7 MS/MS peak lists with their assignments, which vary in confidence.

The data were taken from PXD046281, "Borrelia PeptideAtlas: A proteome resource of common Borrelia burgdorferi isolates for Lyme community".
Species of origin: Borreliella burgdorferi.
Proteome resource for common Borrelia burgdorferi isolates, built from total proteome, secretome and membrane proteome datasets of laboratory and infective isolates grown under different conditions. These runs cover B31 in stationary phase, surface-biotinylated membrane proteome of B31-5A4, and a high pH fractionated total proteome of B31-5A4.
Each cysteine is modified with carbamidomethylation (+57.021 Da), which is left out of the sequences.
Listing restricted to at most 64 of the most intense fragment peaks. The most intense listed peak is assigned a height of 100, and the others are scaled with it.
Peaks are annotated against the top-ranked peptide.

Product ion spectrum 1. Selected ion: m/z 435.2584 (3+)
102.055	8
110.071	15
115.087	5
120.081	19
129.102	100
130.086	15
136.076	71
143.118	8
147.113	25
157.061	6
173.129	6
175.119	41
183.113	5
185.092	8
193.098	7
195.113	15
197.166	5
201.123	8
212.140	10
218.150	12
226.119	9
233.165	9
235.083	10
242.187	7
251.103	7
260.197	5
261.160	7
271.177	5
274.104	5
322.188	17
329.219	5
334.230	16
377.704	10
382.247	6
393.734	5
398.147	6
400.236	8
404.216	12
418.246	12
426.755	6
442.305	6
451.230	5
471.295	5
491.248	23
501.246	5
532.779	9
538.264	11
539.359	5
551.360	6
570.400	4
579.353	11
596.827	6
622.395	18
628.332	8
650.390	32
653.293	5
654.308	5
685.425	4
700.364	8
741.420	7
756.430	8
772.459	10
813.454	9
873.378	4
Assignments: -
Rank 1: no peptide assigned

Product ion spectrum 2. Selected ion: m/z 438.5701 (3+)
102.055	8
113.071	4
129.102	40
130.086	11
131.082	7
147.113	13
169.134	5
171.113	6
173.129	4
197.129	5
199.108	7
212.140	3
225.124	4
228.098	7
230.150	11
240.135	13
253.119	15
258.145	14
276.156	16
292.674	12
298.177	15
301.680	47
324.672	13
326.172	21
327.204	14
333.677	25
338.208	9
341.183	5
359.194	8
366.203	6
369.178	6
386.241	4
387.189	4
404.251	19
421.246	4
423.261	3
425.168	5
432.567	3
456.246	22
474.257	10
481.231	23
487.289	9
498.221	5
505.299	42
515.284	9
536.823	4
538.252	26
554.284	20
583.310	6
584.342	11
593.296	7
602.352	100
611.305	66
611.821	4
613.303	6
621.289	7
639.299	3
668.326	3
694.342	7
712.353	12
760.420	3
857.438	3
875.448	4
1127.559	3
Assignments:
y1+ 147.113
y4+ 498.221
y5+ 611.305
y6+ 712.353
b1+ 199.108
b2+ 327.204
b3+ 474.257
b4+ 602.352
b4++ 301.680
y1-H2O+ 129.102
y1-NH3+ 130.086
y5-H2O+ 593.296
y6-H2O+ 694.342
b3-H2O+ 456.246
b4-H2O+ 584.342
b4-H2O++ 292.674
prec-H2O+++ 432.567
Rank 1: [+42.0106]-RKFQTILAS[+79.9663]K
Match confidence: 95%
Lower-ranked matches: -
Precursor mass error: -1.5 ppm

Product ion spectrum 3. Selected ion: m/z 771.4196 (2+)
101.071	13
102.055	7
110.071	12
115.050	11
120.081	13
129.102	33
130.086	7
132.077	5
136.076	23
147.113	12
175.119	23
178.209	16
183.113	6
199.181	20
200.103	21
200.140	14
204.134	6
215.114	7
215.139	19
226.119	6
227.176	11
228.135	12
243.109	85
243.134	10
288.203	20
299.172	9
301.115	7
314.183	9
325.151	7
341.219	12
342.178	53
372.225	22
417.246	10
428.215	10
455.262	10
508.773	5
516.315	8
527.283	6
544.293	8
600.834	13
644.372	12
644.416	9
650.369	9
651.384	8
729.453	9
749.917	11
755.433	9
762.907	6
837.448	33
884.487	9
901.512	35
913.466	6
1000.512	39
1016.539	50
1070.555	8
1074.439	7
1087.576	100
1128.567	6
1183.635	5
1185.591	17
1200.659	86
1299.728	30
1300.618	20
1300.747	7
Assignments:
y1+ 175.119
y2+ 288.203
y3+ 417.246
y4+ 516.315
y5+ 644.416
y7+ 901.512
y8+ 1016.539
y8++ 508.773
y9+ 1087.576
y9++ 544.293
y10+ 1200.659
y10++ 600.834
y11+ 1299.728
y11++ 650.369
y7-NH3+ 884.487
y9-NH3+ 1070.555
y10-NH3+ 1183.635
prec-NH3++ 762.907
internal EI-CO 215.139
internal EI 243.134
internal LADQ 428.215
Imm-Q 101.071
Imm-E 102.055
y11+ isotope 1300.747
Rank 1: [+42.0106]-AQ[+0.9840]VLADQEKVEIR
Match confidence: 85%
Lower-ranked matches: -
Precursor mass error: +9.7 ppm

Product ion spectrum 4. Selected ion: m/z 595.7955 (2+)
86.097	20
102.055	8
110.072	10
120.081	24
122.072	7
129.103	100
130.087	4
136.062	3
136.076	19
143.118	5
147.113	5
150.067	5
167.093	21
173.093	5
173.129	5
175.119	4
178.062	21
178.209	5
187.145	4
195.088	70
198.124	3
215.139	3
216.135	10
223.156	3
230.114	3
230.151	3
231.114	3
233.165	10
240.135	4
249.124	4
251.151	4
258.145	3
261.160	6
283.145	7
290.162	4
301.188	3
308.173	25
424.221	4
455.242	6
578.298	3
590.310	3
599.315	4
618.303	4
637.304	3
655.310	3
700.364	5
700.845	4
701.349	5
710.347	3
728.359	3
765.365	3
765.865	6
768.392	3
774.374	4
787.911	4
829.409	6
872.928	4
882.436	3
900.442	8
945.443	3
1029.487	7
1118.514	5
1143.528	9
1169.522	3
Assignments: -
Rank 1: unassigned

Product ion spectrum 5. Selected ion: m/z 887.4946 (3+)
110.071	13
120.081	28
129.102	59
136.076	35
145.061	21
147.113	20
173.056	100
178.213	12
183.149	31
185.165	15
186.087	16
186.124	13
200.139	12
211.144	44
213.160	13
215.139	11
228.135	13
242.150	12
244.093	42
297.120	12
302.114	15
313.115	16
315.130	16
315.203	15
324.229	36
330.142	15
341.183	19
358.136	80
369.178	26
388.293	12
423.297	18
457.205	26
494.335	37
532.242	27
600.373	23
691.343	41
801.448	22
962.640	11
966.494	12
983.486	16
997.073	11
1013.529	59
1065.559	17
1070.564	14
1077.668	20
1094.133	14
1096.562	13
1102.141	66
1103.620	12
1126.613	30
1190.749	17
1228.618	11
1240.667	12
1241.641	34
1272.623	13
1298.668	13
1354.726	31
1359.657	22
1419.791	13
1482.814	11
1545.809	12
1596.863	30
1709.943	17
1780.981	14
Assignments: -
Rank 1: no peptide assigned

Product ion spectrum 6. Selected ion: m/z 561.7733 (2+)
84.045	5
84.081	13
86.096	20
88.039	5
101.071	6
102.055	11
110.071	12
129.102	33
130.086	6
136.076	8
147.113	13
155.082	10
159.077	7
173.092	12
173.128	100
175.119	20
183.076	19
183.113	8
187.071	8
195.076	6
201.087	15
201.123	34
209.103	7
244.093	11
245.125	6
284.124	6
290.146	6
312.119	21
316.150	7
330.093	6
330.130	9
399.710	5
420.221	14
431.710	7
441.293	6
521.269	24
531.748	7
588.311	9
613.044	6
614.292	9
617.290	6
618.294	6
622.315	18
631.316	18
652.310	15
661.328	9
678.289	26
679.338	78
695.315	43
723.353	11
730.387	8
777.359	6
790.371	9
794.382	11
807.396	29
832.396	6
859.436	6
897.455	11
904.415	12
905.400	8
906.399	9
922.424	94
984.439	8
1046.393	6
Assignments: -
Rank 1: no peptide assigned

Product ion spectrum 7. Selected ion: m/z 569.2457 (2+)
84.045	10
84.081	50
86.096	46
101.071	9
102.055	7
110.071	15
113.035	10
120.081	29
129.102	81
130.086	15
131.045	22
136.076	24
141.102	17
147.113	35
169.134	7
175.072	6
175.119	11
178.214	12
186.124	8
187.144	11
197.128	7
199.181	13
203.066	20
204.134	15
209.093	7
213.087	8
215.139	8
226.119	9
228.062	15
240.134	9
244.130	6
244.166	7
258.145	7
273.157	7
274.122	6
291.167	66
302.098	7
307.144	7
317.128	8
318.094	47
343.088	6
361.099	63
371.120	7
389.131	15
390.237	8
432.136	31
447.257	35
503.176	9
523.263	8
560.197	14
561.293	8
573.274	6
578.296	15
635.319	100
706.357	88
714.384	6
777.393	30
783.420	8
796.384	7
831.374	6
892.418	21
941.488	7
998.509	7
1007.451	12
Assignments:
y1+ 147.113
y2+ 204.134
y3+ 291.167
y4+ 390.237
y5+ 447.257
y6+ 578.296
y7+ 635.319
y8+ 706.357
y9+ 777.393
y10+ 892.418
y11+ 1007.451
y1-H2O+ 129.102
y1-NH3+ 130.086
y2-H2O+ 186.124
y3-H2O+ 273.157
a1+ 102.055
internal GVS-H2O 226.119
internal GVS 244.130
internal DDA 302.098
internal AGMG 317.128
Imm-K-NH3 84.081
Rank 1: [+42.0106]-SDDAAGMGVSGK selected as M+1
Match confidence: 90%
Lower-ranked matches: -